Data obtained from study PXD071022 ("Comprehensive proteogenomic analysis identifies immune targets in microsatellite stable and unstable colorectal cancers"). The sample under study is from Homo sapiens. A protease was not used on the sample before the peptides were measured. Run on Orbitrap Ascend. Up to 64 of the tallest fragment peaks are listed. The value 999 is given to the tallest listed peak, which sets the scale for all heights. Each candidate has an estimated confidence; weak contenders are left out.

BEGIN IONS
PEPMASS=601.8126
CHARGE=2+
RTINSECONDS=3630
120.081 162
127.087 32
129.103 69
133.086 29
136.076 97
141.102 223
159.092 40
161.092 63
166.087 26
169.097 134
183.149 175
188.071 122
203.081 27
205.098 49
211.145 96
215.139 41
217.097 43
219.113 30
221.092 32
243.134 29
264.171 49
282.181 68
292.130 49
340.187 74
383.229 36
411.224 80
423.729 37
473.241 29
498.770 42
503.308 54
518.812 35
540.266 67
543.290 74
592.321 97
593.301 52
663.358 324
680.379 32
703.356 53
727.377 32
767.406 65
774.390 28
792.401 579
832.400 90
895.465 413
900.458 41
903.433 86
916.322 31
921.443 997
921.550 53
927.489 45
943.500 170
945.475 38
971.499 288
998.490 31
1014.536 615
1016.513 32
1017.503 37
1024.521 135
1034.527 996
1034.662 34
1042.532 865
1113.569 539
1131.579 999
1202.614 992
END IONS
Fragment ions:
| m/z | ion |
|---|---|
| 1131.58 | y10 |
| 921.44 | y8 |
| 1034.53 | y9 |
| 1202.61 | p |
| 1042.53 | b9 |
| 1014.54 | a9 |
| 792.40 | y7 |
| 1113.57 | b10 |
| 895.47 | b8 |
| 663.36 | y6 |
| 141.10 | a2 |
| 183.15 | internal PL-CO |
| 120.08 | immonium F |
| 1024.52 | b9-H2O |
| 169.10 | b2 |
| 592.32 | y5 |
| 211.15 | internal PL |
| 903.43 | y8-H2O |
| 411.22 | b4 |
| 340.19 | internal PLE |
| 282.18 | b3 |
| 540.27 | b5 |
| 767.41 | b7 |
| 161.09 | y2 |
| 593.30 | p-NH3++ |
| 264.17 | b3-H2O |
| 215.14 | internal LE-CO |
| 1017.50 | y9-NH3 |
| 383.23 | a4 |
| 1016.51 | y9-H2O |
| 219.11 | internal FA |
| 243.13 | internal LE |
| 774.39 | y7-H2O |
Match: APLEEARQFAA, near certain
Modifications: none | Elemental formula: C53H83N15O17 | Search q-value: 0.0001 | Protein: UBX domain-containing protein 4 (UBXN4, Q92575) | Protein positions: 340-350 | Species: Homo sapiens | Precursor neutral mass: 1201.611 Da